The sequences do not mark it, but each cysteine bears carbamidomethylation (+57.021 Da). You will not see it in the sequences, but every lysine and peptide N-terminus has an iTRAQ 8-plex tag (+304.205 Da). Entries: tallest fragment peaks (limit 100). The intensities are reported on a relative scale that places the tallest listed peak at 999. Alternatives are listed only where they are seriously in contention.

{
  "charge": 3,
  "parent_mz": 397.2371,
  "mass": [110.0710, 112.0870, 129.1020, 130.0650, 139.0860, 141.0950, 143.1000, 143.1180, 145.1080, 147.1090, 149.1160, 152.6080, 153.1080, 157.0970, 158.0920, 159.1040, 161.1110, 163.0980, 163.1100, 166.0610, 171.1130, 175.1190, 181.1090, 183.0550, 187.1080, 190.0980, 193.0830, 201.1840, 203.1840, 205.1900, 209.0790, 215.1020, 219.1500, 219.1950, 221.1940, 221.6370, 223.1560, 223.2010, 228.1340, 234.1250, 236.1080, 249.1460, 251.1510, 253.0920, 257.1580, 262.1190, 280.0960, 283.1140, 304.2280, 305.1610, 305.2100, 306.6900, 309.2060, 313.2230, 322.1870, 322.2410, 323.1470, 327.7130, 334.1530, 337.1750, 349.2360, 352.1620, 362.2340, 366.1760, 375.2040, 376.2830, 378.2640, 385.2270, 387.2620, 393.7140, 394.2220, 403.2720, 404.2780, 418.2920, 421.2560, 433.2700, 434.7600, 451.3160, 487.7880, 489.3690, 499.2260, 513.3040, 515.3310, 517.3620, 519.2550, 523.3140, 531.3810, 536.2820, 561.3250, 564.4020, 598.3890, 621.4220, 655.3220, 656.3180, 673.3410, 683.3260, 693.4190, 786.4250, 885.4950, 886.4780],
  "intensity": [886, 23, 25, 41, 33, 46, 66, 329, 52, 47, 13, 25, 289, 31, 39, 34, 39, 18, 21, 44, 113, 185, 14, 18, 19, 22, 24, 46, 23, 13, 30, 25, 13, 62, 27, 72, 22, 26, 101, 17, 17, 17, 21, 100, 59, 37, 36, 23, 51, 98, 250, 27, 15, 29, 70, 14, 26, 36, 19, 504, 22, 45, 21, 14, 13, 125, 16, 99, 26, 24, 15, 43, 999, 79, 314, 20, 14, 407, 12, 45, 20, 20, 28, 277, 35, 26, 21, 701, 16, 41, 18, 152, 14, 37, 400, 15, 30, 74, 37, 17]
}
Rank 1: VIHDVFR [99%]
Modifications: only the fixed ones | Precursor error: -2.3 ppm | Explained intensity: 63% | Bonds covered: 6 of 6 | Species: Phaeodactylum tricornutum | Residues whose order the peaks leave open: none
Interpreted peaks:
110.0710  imm(H)
112.0870  imm(R-17)
158.0920  y1-17
175.1190  y1
187.1080  internal DV-28
215.1020  internal DV
223.1560  internal IH-28
251.1510  internal IH
253.0920  internal HD
305.1610  y2-17
305.2100  tag ion
322.1870  y2
327.7130  b3^2
337.1750  y5^2
352.1620  internal HDV
366.1760  internal IHD
376.2830  a1
385.2270  b4^2
393.7140  y6^2
404.2780  b1
421.2560  y3
434.7600  b5^2
489.3690  a2
499.2260  internal HDVF
517.3620  b2
519.2550  y4-17
536.2820  y4
655.3220  y5-18
656.3180  y5-17
673.3410  y5
786.4250  y6

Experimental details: The analysed material came from Phaeodactylum tricornutum. Conditions of this sample: material: cells. The protease here was trypsin. The peptides were measured on LTQ Orbitrap Velos.